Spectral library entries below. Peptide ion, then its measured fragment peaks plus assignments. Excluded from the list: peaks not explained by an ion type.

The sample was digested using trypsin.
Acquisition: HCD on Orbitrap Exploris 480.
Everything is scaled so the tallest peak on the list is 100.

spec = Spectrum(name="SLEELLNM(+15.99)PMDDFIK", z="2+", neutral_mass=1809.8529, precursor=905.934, mass_to_charge=np.array([120.081,129.102,130.087,147.113,173.129,183.114,201.123,215.139,241.082,243.134,259.093,260.197,262.087,312.154,330.166,344.128,354.168,372.176,375.170,407.271,441.200,459.151,522.294,544.297,554.284,572.294,606.222,637.326,719.311,768.350,847.401,865.412,946.445,948.451,1012.440,1062.490,1109.472,1126.491,1175.574,1239.568,1352.669,1481.694]), height=np.array([11,14,9,19,77,5,54,8,9,13,37,8,6,11,31,9,10,20,5,12,18,10,16,11,9,16,18,12,9,5,5,100,5,19,17,32,5,34,27,21,10,5]), label=["imm(F)","y1-H2O+","y1-NH3+","y1+","a2+","b2-H2O+","b2+","internal LE-CO","internal EE-H2O","internal LE","internal EE","y2+","internal NM(+15.99)","b3-H2O+","b3+","internal PMD","internal LEE-H2O","internal LEE","internal LNM(+15.99)","y3+","b4-H2O+","internal PMDD","y4+","a5+","b5-H2O+","b5+","internal PMDDF","y5+","internal PMDDFI","y6+","y7-H2O+","y7+","b8+","y8-CH4SO+","y8+","y9-CH4SO+","y9-NH3+","y9+","y10-CH4SO+","y10+","y11+","y12+"])
Conf.: 99%

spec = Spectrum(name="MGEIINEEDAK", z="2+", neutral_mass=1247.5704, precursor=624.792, mass_to_charge=np.array([129.102,130.086,147.113,161.074,187.072,189.069,200.139,201.123,215.139,217.081,218.150,228.134,243.134,244.092,245.078,290.115,300.155,318.112,333.176,357.178,373.135,403.201,413.240,431.197,444.209,462.220,486.219,573.249,591.262,687.291,688.281,705.305,800.382,818.389,931.473,1060.513,1099.533,1117.537]), height=np.array([9,4,11,11,15,62,4,9,10,11,26,5,7,8,6,12,17,100,15,4,4,24,4,16,5,14,3,4,14,3,9,72,3,89,38,11,4,44]), label=["y1-H2O+","y1-NH3+","y1+","a2+","internal GE","b2+","y2-H2O+","y2-NH3+","internal EI-CO","internal ED-CO","y2+","internal IN","internal EI","internal NE","internal ED","a3+","internal GEI","b3+","y3+","internal INE","internal NEE","a4+","internal GEII","b4+","y4-H2O+","y4+","internal INEE","y5-H2O+","y5+","y6-H2O+","y6-NH3+","y6+","y7-H2O+","y7+","y8+","y9+","y10-H2O+","y10+"])
Conf.: 99%

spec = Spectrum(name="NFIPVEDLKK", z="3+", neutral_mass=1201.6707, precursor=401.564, mass_to_charge=np.array([120.081,129.102,130.086,147.113,194.650,234.123,262.119,275.208,326.172,344.146,375.204,388.291,414.745,441.198,503.321,554.284,614.352,632.363,682.382,731.427,828.487]), height=np.array([100,36,9,17,6,22,7,6,4,3,6,6,44,10,5,4,4,22,3,16,6]), label=["imm(F)","y1-H2O+","y1-NH3+","y1+","y3++","a2+","b2+","y2+","internal PVE","internal VED","b3+","y3+","y7++","internal PVED","y4+","internal PVEDL","y5-H2O+","y5+","internal PVEDLK","y6+","y7+"])
Conf.: 99%

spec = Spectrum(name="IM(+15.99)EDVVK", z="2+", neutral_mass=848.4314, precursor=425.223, mass_to_charge=np.array([129.102,130.086,147.113,197.129,233.132,246.181,261.127,326.172,344.143,345.251,392.111,393.224,441.200,460.280,491.180,505.196,540.263,571.316,572.295,589.313,604.272,639.338,672.356,736.355]), height=np.array([57,58,100,22,34,43,19,7,22,13,22,33,11,13,28,16,12,14,7,89,7,7,73,86]), label=["y1-H2O+","y1-NH3+","y1+","b2-CH4SO+","a2+","y2+","b2+","b3-CH4SO+","internal EDV","y3+","internal M(+15.99)ED","precursor-CH4SO++","b4-CH4SO+","y4+","internal M(+15.99)EDV","b4+","b5-CH4SO+","y5-H2O+","y5-NH3+","y5+","b5+","b6-CH4SO+","y6-CH4SO+","y6+"])
Conf.: 99%